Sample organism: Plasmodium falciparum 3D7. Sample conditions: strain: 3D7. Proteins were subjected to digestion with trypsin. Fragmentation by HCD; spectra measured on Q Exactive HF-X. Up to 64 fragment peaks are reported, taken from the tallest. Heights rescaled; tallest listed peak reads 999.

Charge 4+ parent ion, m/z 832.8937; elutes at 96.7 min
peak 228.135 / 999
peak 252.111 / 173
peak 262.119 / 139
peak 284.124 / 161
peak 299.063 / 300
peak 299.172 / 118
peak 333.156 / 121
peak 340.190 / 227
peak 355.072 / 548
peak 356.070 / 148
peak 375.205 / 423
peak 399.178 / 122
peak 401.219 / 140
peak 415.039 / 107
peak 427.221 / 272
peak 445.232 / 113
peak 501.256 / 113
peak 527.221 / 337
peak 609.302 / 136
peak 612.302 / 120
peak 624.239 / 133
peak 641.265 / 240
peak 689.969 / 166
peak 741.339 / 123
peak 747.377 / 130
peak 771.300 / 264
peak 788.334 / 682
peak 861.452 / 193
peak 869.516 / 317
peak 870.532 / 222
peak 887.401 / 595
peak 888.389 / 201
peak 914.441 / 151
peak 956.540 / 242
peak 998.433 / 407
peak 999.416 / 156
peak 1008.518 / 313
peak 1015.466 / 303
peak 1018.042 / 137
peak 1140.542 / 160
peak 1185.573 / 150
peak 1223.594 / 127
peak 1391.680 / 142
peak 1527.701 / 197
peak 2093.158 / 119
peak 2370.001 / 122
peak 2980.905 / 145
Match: LNFAYDENVFKDAWVETTGLQVFNHNEQ (90%)
Error: -0.5 ppm
Explained intensity: 51%
Protein match: DNA/RNA-binding protein ALBA4 (ALBA4, A0A5K1K8Y8)
Residues: 345-372
Interpreted peaks:
b2	228.135
y6	788.334
y7	887.401
b3	375.205
y8-NH3	998.433
y4	527.221
y8	1015.466
y6-NH3	771.300
y5	641.265
b13	1527.701
int(NH)	252.111
y10	1185.573
int(NF)	262.119
b5	609.302
y5-NH3	624.239
int(FNH)	399.178
int(NFA)	333.156
int(GLQ)	299.172